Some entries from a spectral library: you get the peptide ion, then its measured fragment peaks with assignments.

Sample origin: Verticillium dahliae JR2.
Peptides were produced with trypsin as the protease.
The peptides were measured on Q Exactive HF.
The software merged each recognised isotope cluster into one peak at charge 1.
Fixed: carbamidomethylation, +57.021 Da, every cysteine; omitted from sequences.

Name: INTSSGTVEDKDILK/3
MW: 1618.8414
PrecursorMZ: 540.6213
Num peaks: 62
120.08 7
129.07 8
129.10 68 y1-H2O
130.09 48 y1-NH3
143.08 10
147.11 95 y1
155.12 9
161.09 18 internal TS-CO
171.08 35 internal TS-H2O
183.11 55
185.05 7
187.14 10 y3^2
188.10 31 internal NT-CO
189.09 9 internal TS
200.14 16 a2
211.11 48 b2-NH3
216.10 75 internal NT
223.27 11
228.13 89 b2
228.95 7
240.13 7
246.11 9 internal SGT
260.20 66 y2
285.12 15
301.06 10
325.52 7
333.14 7 internal TSSG
373.28 37 y3
421.73 11 y7-H2O^2
470.19 8
488.31 10 y4
601.29 10
602.82 36 y11^2
616.40 38 y5
637.34 14 y12-H2O^2
675.36 11
714.36 30
731.43 61 y6
736.36 10
744.88 20 y14-H2O^2
745.35 14
753.88 35 y14^2
754.37 11
754.90 9
790.38 10
813.42 9
832.37 11
842.47 10 y7-H2O
860.46 100 y7
861.48 15
867.41 16
953.44 31
959.54 56 y8
960.53 14
1058.53 9
1060.58 11 y9
1117.60 38 y10
1204.64 81 y11
1230.56 11 b12-NH3
1291.66 42
1291.67 44 y12
1392.72 72 y13
Confidence: high

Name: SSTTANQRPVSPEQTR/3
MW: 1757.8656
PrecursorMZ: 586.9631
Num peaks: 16
129.07 8
129.10 14
162.90 10
175.07 11 b2
272.02 8
276.17 9 y2
404.22 13 y3
630.32 13 y5
638.02 9
656.33 12 y11^2
897.76 10
913.47 12 y8
1349.86 13
1382.71 35 y12
1483.77 100 y13
1584.80 54 y14
Confidence: high

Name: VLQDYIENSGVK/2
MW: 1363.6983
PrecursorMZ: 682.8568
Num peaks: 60
101.07 30 immonium Q
114.61 3
120.08 5
124.60 3
129.10 5 y1-H2O
130.09 4 y1-NH3
131.12 6
136.08 26 immonium Y
143.12 3
147.11 13 y1
175.12 3
181.10 3
185.17 85 a2
185.18 4
198.09 3
213.16 31 b2
223.83 3
225.12 5
226.08 4
226.12 10
227.07 11
232.28 3
242.15 14 internal LQ
244.09 26 internal QD
246.18 3 y2
249.16 4
251.10 4 internal DY-CO
279.10 5 internal DY
303.20 6 y3
341.22 5 b3
353.27 10
357.18 11 internal LQD
371.12 3
378.17 5
390.13 4
390.24 13 y4
390.44 3
407.16 5 internal QDY
456.24 4 b4
475.22 6
503.22 5
504.28 38 y5
520.24 4 internal LQDY
537.24 4
616.31 4
625.33 3
626.35 3
633.32 81 y6
691.49 3
723.40 21
746.40 50 y7
909.47 54 y8
1007.47 3 y9-NH3
1024.50 100 y9
1041.49 3
1134.55 36 y10-H2O
1135.53 47 y10-NH3
1152.56 46 y10
1153.55 15
1265.62 5
Confidence: high